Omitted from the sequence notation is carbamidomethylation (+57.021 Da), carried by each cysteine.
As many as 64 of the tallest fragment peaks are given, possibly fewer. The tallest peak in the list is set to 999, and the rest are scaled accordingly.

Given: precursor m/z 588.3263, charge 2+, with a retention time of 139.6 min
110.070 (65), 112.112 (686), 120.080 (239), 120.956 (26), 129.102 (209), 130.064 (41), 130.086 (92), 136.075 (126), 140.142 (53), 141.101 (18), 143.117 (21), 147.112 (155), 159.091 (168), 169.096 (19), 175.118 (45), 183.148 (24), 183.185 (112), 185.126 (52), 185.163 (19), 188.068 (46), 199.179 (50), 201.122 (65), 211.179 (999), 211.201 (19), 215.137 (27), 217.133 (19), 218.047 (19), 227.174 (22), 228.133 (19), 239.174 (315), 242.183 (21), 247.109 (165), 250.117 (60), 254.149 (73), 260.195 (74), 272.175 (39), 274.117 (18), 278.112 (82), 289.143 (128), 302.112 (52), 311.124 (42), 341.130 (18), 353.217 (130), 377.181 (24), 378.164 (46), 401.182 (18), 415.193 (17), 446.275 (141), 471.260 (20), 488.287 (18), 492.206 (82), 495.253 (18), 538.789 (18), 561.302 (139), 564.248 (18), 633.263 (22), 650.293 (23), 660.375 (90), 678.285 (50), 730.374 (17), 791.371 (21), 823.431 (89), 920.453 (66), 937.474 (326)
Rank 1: (+26)-VLNYVDWIK
Confidence in the match: favoured, 75%
Marked peaks:
ion	m/z
a2	211.179
y7	937.474
b2	239.174
y1-H2O	129.102
imm W	159.091
y1	147.112
y3	446.275
y4	561.302
b3	353.217
imm Y	136.075
y1-NH3	130.086
y5	660.375
y6	823.431
int NY	278.112
int NYVD	492.206
y2	260.195
y7-NH3	920.453
int NY-CO	250.117
int DW	302.112
int YVD	378.164
int NYV	377.181
int LN	228.133
int VDW	401.182
int DW-CO	274.117
b6	730.374
int DWI	415.193

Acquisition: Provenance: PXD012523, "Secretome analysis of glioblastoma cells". Organism(s): Homo sapiens. Sample details: strain: LN308 glioblastoma cell line; material: conditioned medium (secretome); medium: serum-free DMEM; extract: ethanol-precipitated proteins, tryptic digest. Digestion was done with trypsin. The instrument in this experiment was Q Exactive; ions were fragmented by HCD.